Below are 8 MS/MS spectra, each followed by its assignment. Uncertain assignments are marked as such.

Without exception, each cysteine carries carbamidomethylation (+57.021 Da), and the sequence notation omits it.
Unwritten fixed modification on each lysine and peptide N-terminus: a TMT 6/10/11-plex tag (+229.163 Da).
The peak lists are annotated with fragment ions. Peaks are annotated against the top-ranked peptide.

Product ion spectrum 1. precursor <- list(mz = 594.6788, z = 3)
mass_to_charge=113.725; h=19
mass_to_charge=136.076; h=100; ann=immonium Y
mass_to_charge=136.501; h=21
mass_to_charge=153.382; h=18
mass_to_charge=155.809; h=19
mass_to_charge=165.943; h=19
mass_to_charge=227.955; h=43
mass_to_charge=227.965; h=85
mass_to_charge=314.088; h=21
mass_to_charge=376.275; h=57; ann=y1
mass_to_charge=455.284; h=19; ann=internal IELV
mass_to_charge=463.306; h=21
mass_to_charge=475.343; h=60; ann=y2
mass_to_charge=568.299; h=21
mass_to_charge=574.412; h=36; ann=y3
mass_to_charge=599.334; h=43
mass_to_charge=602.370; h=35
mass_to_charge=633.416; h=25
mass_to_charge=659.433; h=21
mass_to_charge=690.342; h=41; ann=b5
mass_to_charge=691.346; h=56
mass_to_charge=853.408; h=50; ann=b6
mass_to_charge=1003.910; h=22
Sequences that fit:
#1 AAASCYIELVVK (90%)
Share of listed intensity explained: 43%
Bond coverage: 5 of 11
Species: Drosophila melanogaster
Order not shown by the fragments: A1-C5, I7-L9

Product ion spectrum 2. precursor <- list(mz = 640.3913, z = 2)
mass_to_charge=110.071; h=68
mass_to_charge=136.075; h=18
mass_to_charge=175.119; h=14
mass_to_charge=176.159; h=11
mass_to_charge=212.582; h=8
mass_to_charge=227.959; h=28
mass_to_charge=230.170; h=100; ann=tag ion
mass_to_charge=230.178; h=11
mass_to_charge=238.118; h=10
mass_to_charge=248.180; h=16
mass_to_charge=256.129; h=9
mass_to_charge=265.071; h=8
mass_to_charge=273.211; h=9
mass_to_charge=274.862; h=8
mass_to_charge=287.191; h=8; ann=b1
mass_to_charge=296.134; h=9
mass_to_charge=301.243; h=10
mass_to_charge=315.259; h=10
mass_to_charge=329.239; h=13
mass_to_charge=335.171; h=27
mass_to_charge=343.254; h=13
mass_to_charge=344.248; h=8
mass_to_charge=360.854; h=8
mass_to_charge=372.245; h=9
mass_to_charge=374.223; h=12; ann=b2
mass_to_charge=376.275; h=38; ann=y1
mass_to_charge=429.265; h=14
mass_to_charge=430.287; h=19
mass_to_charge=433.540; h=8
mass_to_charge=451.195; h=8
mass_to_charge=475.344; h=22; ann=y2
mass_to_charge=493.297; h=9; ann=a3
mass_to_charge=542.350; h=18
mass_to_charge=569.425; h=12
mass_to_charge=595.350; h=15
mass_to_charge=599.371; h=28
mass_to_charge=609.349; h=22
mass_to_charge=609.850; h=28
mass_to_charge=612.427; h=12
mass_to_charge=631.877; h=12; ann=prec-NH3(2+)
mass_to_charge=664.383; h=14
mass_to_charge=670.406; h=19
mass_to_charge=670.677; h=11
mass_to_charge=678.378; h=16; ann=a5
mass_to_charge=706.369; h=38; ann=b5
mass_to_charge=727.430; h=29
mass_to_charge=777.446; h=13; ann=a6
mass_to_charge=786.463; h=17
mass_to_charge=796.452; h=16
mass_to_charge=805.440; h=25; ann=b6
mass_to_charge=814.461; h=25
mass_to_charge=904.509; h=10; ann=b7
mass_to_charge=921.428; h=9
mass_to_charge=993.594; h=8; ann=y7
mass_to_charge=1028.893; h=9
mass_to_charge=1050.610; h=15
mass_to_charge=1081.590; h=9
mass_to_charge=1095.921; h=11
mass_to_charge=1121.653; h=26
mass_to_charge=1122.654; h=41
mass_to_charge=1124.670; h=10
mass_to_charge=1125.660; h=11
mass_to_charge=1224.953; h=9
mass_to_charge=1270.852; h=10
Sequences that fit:
#1 GSFGQVVK (70%)

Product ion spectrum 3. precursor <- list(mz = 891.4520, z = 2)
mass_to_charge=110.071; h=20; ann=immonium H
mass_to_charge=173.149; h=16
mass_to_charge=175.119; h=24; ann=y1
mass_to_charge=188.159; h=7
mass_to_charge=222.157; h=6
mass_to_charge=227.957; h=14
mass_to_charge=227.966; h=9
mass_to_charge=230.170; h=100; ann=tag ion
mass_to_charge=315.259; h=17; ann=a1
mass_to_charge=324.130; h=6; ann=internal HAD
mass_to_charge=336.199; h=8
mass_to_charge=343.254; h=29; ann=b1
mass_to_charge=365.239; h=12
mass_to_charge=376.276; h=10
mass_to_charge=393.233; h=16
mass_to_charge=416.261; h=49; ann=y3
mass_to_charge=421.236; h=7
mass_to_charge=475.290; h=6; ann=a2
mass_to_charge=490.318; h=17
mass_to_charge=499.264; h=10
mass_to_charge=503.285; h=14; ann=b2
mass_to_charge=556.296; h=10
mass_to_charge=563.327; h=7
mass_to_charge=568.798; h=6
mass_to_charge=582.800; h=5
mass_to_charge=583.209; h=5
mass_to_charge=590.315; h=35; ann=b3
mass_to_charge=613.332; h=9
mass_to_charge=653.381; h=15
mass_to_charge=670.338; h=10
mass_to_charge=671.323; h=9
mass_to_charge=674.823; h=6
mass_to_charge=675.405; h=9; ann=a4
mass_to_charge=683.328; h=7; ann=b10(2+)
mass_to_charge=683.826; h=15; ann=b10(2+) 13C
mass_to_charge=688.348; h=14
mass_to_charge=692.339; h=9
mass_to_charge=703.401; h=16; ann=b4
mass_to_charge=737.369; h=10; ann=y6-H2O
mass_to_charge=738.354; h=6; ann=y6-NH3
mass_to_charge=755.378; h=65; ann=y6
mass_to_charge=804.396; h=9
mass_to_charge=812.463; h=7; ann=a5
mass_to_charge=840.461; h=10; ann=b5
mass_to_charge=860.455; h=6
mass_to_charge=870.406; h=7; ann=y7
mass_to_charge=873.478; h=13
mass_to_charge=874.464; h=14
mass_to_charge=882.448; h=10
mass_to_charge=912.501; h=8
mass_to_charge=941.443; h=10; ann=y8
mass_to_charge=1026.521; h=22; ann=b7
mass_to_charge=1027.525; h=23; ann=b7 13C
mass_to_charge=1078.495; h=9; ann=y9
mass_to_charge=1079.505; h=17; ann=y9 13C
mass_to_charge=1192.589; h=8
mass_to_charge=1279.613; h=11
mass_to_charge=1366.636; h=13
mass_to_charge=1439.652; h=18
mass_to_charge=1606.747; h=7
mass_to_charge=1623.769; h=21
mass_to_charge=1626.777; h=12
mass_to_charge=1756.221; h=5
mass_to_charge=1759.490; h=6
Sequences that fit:
#1 LCSIHADHSDQIR via the M+1 peak (90%)
Share of listed intensity explained: 57%
Bond coverage: 9 of 12
Order not shown by the fragments: H8-D10, Q11-I12

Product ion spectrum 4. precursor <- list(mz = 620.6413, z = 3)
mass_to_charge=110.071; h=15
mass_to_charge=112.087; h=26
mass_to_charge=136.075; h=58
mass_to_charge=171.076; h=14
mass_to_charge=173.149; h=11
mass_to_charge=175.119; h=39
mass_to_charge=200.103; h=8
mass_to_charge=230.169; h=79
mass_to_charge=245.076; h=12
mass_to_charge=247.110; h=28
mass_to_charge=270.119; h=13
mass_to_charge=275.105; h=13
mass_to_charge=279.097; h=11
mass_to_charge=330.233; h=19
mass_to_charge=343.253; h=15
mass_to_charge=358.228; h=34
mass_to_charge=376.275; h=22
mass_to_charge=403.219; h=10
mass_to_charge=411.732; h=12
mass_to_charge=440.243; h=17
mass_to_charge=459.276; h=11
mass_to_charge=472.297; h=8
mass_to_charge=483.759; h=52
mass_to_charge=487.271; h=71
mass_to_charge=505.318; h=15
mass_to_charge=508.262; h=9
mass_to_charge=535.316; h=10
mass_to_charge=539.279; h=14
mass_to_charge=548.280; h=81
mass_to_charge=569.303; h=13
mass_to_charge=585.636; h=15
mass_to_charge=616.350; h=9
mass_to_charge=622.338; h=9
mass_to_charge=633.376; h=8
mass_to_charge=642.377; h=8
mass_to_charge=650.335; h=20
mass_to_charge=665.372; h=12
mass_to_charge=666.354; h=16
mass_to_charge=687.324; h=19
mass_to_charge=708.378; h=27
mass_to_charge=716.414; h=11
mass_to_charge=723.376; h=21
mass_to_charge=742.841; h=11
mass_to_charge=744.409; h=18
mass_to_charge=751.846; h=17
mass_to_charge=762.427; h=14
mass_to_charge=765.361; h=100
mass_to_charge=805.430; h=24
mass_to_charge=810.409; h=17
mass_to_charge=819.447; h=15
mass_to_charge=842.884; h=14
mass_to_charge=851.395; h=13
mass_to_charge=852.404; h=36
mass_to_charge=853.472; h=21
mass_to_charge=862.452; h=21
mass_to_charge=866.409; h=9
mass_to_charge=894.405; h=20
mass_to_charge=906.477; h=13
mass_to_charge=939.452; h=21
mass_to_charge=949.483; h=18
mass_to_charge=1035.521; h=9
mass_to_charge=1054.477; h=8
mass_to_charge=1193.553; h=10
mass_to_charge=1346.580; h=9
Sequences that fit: unidentified

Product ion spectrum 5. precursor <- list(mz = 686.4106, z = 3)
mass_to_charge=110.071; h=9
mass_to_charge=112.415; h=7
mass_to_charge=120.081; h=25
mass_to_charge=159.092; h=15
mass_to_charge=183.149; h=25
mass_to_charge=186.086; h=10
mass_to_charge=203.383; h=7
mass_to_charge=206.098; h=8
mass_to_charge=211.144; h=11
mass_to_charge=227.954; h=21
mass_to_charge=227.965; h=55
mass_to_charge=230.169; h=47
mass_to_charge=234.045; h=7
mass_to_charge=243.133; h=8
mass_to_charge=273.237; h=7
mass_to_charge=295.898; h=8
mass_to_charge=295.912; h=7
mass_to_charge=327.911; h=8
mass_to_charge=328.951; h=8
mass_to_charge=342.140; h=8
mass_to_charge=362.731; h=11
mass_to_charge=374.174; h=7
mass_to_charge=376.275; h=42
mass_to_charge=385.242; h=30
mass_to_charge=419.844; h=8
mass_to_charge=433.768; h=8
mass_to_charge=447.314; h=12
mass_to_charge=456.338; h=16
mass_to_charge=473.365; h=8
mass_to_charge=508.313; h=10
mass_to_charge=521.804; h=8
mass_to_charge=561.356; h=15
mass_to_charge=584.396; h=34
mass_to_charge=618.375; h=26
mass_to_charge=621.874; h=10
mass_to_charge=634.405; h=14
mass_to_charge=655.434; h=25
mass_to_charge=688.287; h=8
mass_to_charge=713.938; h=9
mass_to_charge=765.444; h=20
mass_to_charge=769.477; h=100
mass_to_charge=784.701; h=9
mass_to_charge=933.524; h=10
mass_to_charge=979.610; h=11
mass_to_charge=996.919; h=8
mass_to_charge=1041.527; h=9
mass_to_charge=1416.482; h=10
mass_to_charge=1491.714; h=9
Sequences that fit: no peptide assigned

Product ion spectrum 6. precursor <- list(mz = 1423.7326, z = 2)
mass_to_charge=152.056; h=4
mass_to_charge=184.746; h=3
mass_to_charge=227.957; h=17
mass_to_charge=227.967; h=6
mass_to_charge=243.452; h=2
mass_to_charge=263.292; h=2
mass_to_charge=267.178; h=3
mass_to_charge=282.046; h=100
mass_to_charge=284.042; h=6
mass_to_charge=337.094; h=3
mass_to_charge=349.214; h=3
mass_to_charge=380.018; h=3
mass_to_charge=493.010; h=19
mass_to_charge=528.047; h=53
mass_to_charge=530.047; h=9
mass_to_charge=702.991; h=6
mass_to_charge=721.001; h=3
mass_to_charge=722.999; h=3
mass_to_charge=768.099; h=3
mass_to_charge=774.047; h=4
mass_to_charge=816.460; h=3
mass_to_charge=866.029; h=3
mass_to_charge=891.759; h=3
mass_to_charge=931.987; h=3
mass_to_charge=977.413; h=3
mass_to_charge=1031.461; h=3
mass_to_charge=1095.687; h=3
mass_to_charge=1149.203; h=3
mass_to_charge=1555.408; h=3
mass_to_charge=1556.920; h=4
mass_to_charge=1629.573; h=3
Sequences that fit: unassigned

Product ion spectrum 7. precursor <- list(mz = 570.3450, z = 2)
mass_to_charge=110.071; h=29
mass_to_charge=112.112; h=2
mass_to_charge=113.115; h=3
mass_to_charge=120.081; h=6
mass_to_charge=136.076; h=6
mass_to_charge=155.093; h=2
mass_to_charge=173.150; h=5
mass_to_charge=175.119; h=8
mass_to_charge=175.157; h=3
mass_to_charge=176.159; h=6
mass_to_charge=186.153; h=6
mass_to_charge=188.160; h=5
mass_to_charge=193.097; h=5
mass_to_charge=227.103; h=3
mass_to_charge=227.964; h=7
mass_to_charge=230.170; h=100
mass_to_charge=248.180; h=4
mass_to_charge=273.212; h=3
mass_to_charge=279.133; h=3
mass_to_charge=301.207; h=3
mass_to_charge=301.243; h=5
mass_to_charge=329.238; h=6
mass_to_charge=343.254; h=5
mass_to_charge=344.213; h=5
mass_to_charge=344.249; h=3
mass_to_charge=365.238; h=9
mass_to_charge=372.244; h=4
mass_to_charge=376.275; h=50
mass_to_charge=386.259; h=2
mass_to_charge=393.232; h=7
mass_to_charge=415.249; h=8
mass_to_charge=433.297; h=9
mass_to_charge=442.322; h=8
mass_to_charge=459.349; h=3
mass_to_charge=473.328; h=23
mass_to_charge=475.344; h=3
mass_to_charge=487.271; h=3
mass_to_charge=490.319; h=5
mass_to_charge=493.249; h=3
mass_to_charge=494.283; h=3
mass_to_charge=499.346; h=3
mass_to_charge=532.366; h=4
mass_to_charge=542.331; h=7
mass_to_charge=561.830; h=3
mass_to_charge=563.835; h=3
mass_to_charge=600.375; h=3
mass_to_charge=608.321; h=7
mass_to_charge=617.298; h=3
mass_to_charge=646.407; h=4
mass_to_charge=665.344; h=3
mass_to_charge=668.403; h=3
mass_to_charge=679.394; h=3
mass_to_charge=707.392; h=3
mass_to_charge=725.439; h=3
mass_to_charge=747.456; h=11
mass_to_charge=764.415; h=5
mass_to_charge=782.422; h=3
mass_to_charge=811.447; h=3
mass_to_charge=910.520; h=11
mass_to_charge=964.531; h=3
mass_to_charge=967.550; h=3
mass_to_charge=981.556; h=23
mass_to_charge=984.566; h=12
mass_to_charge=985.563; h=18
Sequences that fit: unknown

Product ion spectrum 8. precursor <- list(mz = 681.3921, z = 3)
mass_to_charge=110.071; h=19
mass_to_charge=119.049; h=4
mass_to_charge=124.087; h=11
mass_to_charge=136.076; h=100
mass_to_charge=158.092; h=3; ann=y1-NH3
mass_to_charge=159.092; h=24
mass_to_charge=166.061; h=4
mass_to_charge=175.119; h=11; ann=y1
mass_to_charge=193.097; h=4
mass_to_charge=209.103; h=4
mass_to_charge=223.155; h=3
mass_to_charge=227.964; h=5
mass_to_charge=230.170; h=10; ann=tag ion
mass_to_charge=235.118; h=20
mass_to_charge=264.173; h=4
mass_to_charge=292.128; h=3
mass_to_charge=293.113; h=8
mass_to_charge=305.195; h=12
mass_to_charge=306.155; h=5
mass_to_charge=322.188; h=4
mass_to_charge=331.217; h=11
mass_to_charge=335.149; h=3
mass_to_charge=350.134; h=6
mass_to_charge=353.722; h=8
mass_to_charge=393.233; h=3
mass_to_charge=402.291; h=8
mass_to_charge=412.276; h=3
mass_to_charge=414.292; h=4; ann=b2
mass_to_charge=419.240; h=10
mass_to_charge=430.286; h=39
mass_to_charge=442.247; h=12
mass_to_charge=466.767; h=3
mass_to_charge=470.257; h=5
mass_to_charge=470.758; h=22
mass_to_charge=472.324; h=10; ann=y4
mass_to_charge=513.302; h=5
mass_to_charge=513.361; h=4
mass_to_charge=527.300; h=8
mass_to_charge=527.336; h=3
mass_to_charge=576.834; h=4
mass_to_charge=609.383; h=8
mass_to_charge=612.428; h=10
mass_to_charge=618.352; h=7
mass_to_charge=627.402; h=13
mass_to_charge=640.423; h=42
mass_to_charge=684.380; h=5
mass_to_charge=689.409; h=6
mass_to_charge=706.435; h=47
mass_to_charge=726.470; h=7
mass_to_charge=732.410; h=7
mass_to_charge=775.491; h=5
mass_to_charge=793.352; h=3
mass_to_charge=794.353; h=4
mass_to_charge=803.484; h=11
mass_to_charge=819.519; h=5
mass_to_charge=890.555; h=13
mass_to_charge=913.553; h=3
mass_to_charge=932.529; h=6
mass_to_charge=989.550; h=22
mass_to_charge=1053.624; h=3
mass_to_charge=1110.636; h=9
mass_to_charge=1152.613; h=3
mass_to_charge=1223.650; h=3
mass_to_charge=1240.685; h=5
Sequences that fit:
#1 AIIDEIGLDRNMAIIR (30%)

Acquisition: The sample derives from Drosophila melanogaster. Experimental condition: material: embryos; time: 18-24 h after egg laying; extract: anti-HA immunoprecipitation; mixed conditions: BRWD3-HA IP and Oregon-R control IP, 3 replicates each. Proteins were digested with trypsin. The instrument in this experiment was Orbitrap Fusion; ions were fragmented by HCD.